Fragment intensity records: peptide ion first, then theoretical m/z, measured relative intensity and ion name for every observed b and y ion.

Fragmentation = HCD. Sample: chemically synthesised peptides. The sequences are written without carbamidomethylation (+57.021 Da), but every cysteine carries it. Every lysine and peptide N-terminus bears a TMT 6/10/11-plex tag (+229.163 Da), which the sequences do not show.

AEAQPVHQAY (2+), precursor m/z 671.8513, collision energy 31
182.081	70	y1
301.207	20	b1
381.177	50	y3
430.250	60	b2
481.766	519	b7++
501.287	90	b3
518.236	230	y4
545.796	769	b8++
581.314	410	b9++
617.304	10	y5
629.346	739	b4
714.357	60	y6
726.398	140	b5
825.467	999	b6
913.453	20	y8
962.526	220	b7

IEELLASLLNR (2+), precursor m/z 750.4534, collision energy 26
175.119	509	y1
289.162	110	y2
343.254	939	b1
402.246	100	y3
472.297	689	b2
515.330	100	y4
601.339	589	b3
602.362	300	y5
673.399	410	y6
714.424	490	b4
786.483	400	y7
827.508	579	b5
898.545	470	b6
899.567	669	y8
985.577	270	b7
1028.610	599	y9
1098.661	160	b8
1157.652	999	y10
1211.745	290	b9
1325.788	300	b10

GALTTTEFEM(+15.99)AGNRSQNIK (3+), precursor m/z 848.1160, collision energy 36
120.081	244	immonium F
287.192	292	b1
358.229	609	b2
376.276	975	y1
471.313	585	b3
487.801	73	y6++
489.360	244	y2
544.822	49	y7++
572.361	414	b4
573.333	195	y8++
603.403	292	y3
608.852	317	y9++
673.408	317	b5
682.369	122	y10++
731.461	219	y4
774.456	317	b6
818.493	463	y5
820.425	171	y12++
862.927	49	b14++
884.946	49	y13++
903.498	999	b7
935.470	49	y14++
970.473	49	b16++
985.994	49	y15++
1027.494	73	b17++
1036.518	122	y16++
1050.567	317	b8
1084.036	49	b18++
1093.060	97	y17++
1179.609	463	b9
1216.696	97	y9

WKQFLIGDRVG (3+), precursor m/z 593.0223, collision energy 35
175.108	77	y2
331.209	999	y3
387.257	250	b2++
416.250	230	b1
451.287	480	b3++
503.257	269	y5
524.821	672	b4++
581.363	788	b5++
616.341	346	y6
637.905	403	b6++
666.416	96	b7++
681.409	250	y10++
723.929	653	b8++
729.425	327	y7
876.494	154	y8
1004.552	154	y9

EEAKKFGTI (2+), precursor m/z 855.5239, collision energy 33
359.213	210	b1
488.255	310	b2
559.292	120	b3
576.381	150	y6++
611.900	420	y7++
637.408	909	b5++
676.421	529	y8++
710.942	999	b6++
739.453	460	b7++
789.977	919	b8++
794.497	210	y5
916.550	190	b4
1151.755	130	y6
1222.792	230	y7
1351.835	100	y8

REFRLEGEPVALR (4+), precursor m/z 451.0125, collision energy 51
175.119	999	y1
193.639	100	b1++
258.161	100	b2++
273.499	90	b4+++
288.203	140	y2
331.695	40	b3++
354.208	80	b6+++
359.240	480	y3
373.215	40	b7+++
386.271	60	b1
409.745	90	b4++
448.580	20	b9+++
458.309	250	y4
515.314	40	b2
530.809	100	b6++
555.361	120	y5
559.319	50	b7++
623.841	40	b8++
662.382	120	b3
741.425	30	y7
757.420	20	b11++

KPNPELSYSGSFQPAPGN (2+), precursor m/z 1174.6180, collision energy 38
133.061	50	y1
190.082	100	y2
287.135	999	y3
358.172	60	y4
455.225	110	y5
583.283	10	y6
587.428	669	b1
684.481	10	b2
737.919	130	b9++
766.430	130	b10++
798.524	220	b3
809.946	180	b11++
883.480	40	b12++
947.509	90	b13++
1024.619	110	b5
1137.703	90	b6
1224.735	60	b7
1387.799	20	b8
1474.831	20	b9
1618.884	10	b11

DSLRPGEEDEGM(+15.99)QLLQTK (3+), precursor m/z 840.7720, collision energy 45
345.197	849	b1
351.211	110	b4++
376.276	999	y1
432.229	629	b2
477.323	759	y2
492.769	140	b7++
545.313	400	b3
557.291	70	b8++
605.382	360	y3
614.804	549	b9++
679.325	140	b10++
701.414	140	b4
707.836	220	b11++
718.466	190	y4
831.550	60	y5
984.531	30	b7
1228.601	80	b9
1357.643	50	b10
1414.665	40	b11

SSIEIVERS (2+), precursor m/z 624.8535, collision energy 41
106.050	30	y1
262.151	190	y2
317.202	100	b1
404.234	180	b2
517.318	200	b3
603.346	140	y5
646.361	999	b4
732.389	40	y6
759.445	440	b5
845.473	90	y7
858.513	130	b6
932.505	90	y8
987.556	80	b7

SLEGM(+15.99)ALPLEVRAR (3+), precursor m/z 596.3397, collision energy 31
175.119	160	y1
246.156	30	y2
251.166	370	y4++
317.202	60	b1
420.756	779	y7++
430.286	50	b2
477.298	110	y8++
501.326	80	y4
512.817	110	y9++
559.329	150	b3
614.845	130	y11++
616.350	340	b4
630.368	90	y5
679.366	20	y12++
735.909	40	y13++
743.452	90	y6
763.386	250	b5
771.432	150	b12++
806.950	90	b13++
834.423	679	b6
840.505	999	y7
947.507	200	b7
1286.686	20	b10